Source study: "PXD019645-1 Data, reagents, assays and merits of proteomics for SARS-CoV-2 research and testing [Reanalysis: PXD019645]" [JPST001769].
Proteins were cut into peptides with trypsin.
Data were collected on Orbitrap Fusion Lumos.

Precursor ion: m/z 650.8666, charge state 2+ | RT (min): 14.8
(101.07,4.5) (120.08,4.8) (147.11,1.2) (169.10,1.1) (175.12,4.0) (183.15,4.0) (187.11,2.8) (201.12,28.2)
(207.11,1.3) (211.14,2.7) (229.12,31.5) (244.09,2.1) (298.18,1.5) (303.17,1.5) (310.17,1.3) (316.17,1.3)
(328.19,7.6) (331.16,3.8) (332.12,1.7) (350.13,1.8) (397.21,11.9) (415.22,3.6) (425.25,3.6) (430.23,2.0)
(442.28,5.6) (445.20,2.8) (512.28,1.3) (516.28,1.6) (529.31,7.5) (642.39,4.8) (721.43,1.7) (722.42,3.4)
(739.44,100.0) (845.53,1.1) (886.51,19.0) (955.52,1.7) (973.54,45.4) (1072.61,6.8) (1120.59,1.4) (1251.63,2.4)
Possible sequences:
- DLVSFPLSPAVR, 99%
Modified residues: none | Chemical formula: C60H97N15O17 | Calculated mass: 1299.7187 Da | Intensity explained: 90% | Cleavages seen: 8 of 11 | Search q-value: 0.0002 | Measured neutral mass: 1299.719 Da | Stretches of unproven order: D1-L2, P9-V11
Annotation: 120.08 [Imm-F]; 169.10 [int(PA)]; 175.12 [y1]; 183.15 [int(PL-CO)]; 187.11 [int(VS)]; 201.12 [a2]; 211.14 [int(PL)]; 229.12 [b2]; 298.18 [int(PLS)]; 310.17 [b3-H2O]; 328.19 [b3]; 397.21 [b4-H2O]; 415.22 [b4]; 425.25 [y4-NH3]; 442.28 [y4]; 512.28 [y5-NH3]; 529.31 [y5]; 642.39 [y6]; 721.43 [y7-H2O]; 722.42 [y7-NH3]; 739.44 [y7]; 886.51 [y8]; 973.54 [y9]; 1072.61 [y10]